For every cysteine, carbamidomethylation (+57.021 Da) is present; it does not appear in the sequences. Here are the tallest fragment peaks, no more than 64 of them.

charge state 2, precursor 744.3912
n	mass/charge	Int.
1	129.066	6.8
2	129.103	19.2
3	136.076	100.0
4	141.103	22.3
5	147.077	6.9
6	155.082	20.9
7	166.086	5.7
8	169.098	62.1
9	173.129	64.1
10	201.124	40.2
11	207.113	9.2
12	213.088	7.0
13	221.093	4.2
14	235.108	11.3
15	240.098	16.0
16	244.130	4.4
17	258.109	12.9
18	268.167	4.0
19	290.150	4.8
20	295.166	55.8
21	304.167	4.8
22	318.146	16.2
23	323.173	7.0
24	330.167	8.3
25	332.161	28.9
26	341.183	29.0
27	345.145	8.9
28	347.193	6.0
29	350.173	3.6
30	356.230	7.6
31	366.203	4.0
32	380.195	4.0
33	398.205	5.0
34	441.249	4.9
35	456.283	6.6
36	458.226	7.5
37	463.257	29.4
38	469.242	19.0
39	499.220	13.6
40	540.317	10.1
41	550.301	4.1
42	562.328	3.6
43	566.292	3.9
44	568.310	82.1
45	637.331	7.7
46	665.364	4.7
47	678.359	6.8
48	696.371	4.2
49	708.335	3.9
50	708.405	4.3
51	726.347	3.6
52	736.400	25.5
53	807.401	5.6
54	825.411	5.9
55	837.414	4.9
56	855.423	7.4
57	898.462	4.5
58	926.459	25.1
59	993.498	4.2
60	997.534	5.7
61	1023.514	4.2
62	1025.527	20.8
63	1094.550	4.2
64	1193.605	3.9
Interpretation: TVEQPDKGAVPAYL (99%)
Modified residues: none | Formula: C67H106N16O22 | Calculated monoisotopic mass: 1486.7668 Da | Precursor mass error: +0.7 ppm | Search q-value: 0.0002 | Source protein: Ribosome biogenesis protein NSA2 homolog (CELE_W09C5.1, G5EFH0) | Species: Caenorhabditis elegans | Precursor neutral mass: 1486.768 Da | Peptide ends: one end was not made by the enzyme | Stretches of unproven order: T1-V2, P5-G8, Y13-L14
Peaks accounted for: Y immonium 136.076, a2 173.129, b2 201.124, AVP internal 268.167, y2 295.166, b3 330.167, PAY internal 332.161, PDK internal 341.183, KGAV internal 356.230, y3 366.203, PDKG internal 398.205, b4 458.226, y4 463.257, QPDK internal 469.242, y5 562.328, PDKGAV internal 568.310, b8-H2O 837.414, b8 855.423, a9 898.462, b9 926.459, a10 997.534, b10 1025.527

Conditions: The sample derives from Caenorhabditis elegans. Experimental condition: strain: syp-4::ha(ie29); gfp::cosa-1(meIs8); genotype: HA-tagged SYP-4, GFP-tagged COSA-1; material: meiotic nuclei from germline; time: young adult (48 hours after L1); medium: peptone-enriched nematode growth medium with E. coli OP50; treatment: bait: anti-HA antibody (SYP-4::HA); extract: anti-HA immunoprecipitation, in-gel digestion. Proteins were proteolysed with chymotrypsin.